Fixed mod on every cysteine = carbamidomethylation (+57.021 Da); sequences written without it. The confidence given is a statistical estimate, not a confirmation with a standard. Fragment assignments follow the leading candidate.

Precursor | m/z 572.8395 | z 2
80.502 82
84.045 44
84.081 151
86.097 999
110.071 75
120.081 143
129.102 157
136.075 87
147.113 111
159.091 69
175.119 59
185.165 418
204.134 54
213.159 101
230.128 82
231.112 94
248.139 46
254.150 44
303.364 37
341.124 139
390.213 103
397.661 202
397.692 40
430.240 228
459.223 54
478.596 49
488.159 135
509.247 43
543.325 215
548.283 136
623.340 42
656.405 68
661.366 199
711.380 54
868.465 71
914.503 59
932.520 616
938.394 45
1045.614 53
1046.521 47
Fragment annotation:
147.113: y(1) +K
204.134: y(2) +G
390.213: y(3) +W
548.283: y(5) +GT
661.366: y(6) +L
932.520: y(9) +GTL
213.159: b(2) +VI
129.102: y(1)-H2O
914.503: y(9)-H2O
185.165: a(2)
84.081: imm. K-NH3
86.097: imm. L/I
159.091: imm. W
Suggested sequence: VIGTLLGTWGK 99%
Modifications: none
Monoisotopic mass: 1143.6652 Da
Intensity explained: 58%
Bond coverage: 6 of 10
Source protein: Eukaryotic translation initiation factor 3 subunit 5 (M67 family) (A0A3Q0KI52)
Protein positions: 31-41
Neutral mass: 1143.664 Da
Order not shown by the fragments: V1-I2, G3-L5, G7-T8

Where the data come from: Organism: Schistosoma mansoni. The protease used was trypsin. Instrument | Q Exactive HF.